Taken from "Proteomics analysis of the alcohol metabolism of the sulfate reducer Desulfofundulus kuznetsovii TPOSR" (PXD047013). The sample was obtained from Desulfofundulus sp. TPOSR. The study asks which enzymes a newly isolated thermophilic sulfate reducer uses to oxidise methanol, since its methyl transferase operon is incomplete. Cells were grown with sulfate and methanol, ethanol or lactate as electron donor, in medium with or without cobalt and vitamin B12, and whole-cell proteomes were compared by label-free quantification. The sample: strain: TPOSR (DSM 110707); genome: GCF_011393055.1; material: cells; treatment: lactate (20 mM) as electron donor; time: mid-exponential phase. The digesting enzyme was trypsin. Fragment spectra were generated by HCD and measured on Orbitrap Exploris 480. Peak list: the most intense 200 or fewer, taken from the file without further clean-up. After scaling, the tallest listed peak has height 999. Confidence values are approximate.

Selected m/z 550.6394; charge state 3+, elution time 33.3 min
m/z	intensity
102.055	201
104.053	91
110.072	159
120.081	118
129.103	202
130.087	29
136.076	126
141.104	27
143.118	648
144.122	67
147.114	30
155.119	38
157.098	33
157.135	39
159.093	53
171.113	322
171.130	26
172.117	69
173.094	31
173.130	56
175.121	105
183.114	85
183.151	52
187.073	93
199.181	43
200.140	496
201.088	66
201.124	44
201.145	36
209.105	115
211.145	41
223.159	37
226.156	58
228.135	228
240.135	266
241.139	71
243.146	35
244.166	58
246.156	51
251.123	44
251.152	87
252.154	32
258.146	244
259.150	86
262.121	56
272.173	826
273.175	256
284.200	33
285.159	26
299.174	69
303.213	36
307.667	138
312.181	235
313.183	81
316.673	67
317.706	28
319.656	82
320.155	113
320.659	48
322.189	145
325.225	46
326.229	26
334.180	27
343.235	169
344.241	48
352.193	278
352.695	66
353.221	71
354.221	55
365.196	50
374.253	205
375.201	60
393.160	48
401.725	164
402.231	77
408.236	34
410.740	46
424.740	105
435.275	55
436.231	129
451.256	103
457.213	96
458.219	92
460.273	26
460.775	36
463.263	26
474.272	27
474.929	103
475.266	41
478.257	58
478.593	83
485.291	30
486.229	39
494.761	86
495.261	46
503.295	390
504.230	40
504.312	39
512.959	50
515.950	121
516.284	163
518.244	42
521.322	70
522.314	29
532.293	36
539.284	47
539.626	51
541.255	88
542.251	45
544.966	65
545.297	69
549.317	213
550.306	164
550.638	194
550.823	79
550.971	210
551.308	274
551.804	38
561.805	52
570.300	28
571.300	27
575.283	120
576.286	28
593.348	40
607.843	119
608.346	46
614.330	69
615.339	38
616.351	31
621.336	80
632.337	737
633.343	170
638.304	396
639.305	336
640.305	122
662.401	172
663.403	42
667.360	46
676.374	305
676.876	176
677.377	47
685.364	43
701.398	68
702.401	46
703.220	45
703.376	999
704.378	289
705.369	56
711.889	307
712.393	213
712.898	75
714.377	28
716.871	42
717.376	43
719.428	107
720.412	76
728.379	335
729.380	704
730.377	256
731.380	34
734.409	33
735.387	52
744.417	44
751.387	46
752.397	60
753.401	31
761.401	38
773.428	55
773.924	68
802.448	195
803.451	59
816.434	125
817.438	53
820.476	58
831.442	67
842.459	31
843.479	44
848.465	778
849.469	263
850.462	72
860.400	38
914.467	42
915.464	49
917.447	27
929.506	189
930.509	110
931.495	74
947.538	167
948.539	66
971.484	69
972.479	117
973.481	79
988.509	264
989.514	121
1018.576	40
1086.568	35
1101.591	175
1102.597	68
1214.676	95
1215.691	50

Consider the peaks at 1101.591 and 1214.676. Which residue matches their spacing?
The difference is 113.085, which corresponds to leucine or isoleucine (L/I), residue mass 113.084.

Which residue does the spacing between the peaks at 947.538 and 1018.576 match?
The peaks are 71.038 apart, matching alanine (A) with residue mass 71.037.

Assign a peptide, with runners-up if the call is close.
  NLAHLIGEVAEEARK [high]

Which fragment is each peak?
[(102.055, "immonium E"), (110.072, "immonium H"), (129.103, "y(1)-H2O"), (130.087, "y(1)-NH3"), (143.118, "int(IG-CO)"), (144.122, "int(IG-CO) M+1"), (147.114, "y(1)"), (171.113, "int(IG)"), (172.117, "int(IG) M+1"), (173.094, "int(AE-CO)"), (187.073, "int(GE)"), (200.140, "a(2)"), (201.088, "int(AE)"), (201.145, "a(2) M+1"), (209.105, "int(AH)"), (228.135, "b(2)"), (243.146, "y(4)-H2O 2+"), (251.152, "int(HL)"), (252.154, "int(HL) M+1"), (284.200, "int(LIG)"), (299.174, "b(3)"), (303.213, "y(2)"), (307.667, "y(5)-H2O 2+"), (316.673, "y(5) 2+"), (322.189, "int(LAH)"), (352.193, "y(6) 2+"), (352.695, "y(6) 2+ M+1"), (374.253, "y(3)"), (401.725, "y(7) 2+"), (402.231, "y(7) 2+ M+1"), (408.236, "a(4)"), (424.740, "b(8) 2+"), (435.275, "int(LAHL)"), (436.231, "b(4)"), (474.272, "b(9) 2+"), (474.929, "y(13) 3+"), (475.266, "y(13) 3+ M+1"), (485.291, "y(4)-H2O"), (486.229, "int(EEAR)"), (494.761, "y(9) 2+"), (495.261, "y(9) 2+ M+1"), (503.295, "y(4)"), (532.293, "b(5)-NH3"), (544.966, "p-NH3 3+"), (545.297, "p-NH3 3+ M+1"), (550.638, "p 3+"), (550.971, "p 3+ M+1"), (551.308, "p 3+ M+2"), (607.843, "y(11) 2+"), (608.346, "y(11) 2+ M+1"), (614.330, "y(5)-H2O"), (615.339, "y(5)-H2O M+1"), (632.337, "y(5)"), (633.343, "y(5) M+1"), (662.401, "b(6)"), (663.403, "b(6) M+1"), (667.360, "y(12)-H2O 2+"), (676.374, "y(12) 2+"), (676.876, "y(12) 2+ M+1"), (677.377, "y(12) 2+ M+2"), (685.364, "y(6)-H2O"), (703.376, "y(6)"), (704.378, "y(6) M+1"), (711.889, "y(13) 2+"), (712.393, "y(13) 2+ M+1"), (712.898, "y(13) 2+ M+2"), (719.428, "b(7)"), (752.397, "b(14) 2+"), (802.448, "y(7)"), (803.451, "y(7) M+1"), (820.476, "a(8)"), (831.442, "b(8)-NH3"), (848.465, "b(8)"), (849.469, "b(8) M+1"), (914.467, "y(8)-NH3"), (915.464, "y(8)-NH3 M+1"), (931.495, "y(8)"), (947.538, "b(9)"), (948.539, "b(9) M+1"), (971.484, "y(9)-NH3"), (988.509, "y(9)"), (989.514, "y(9) M+1"), (1018.576, "b(10)"), (1101.591, "y(10)"), (1102.597, "y(10) M+1"), (1214.676, "y(11)")]